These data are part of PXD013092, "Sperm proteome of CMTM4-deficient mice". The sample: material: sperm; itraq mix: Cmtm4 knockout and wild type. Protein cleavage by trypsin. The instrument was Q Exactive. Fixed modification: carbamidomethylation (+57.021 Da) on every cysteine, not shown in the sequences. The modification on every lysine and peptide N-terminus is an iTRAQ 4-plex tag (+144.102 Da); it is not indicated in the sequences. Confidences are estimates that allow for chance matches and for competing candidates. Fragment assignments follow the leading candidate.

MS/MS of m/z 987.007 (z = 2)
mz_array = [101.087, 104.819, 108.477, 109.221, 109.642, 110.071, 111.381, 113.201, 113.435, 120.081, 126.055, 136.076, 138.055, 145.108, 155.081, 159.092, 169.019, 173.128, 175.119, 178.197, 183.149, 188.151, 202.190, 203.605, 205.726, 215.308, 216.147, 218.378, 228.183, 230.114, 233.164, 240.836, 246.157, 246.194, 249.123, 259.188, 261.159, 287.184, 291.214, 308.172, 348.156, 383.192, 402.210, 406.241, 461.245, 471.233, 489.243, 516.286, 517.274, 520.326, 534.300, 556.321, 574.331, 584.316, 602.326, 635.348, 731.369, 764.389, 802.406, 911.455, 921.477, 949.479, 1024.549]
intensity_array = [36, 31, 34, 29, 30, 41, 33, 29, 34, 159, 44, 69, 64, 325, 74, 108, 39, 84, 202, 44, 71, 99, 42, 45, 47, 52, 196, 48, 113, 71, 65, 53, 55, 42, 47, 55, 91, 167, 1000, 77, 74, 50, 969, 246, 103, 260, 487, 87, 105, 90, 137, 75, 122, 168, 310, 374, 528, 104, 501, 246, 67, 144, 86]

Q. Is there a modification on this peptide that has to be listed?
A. Yes, the peptide carries deamidation on N3.

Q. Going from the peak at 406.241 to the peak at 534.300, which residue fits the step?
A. Observed difference: 128.059. Matching residue: glutamine (Q). Residue mass: 128.059.

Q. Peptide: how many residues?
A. Residues: 15.

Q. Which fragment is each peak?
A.
- 291.21: y1+
- 406.24: y2+
- 534.30: y3+
- 635.35: y4+
- 764.39: y5+
- 911.46: y6+
- 1024.55: y7+
- 216.15: b1+
- 287.18: b2+
- 402.21: b3+
- 489.24: b4+
- 602.33: b5+
- 731.37: b6+
- 802.41: b7+
- 949.48: b8+
- 516.29: y3-H2O+
- 517.27: y3-NH3+
- 471.23: b4-H2O+
- 584.32: b5-H2O+
- 188.15: a1+
- 259.19: a2+
- 461.25: a4+
- 574.33: a5+
- 921.48: a8+
- 230.11: int TQ
- 233.16: int FI-CO
- 261.16: int FI
- 348.16: int EAF
- 120.08: F immonium
- 145.11: cleaved tag

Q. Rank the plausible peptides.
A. AAN(+0.98)SLEAFIFETQDK 0.99

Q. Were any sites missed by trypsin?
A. No.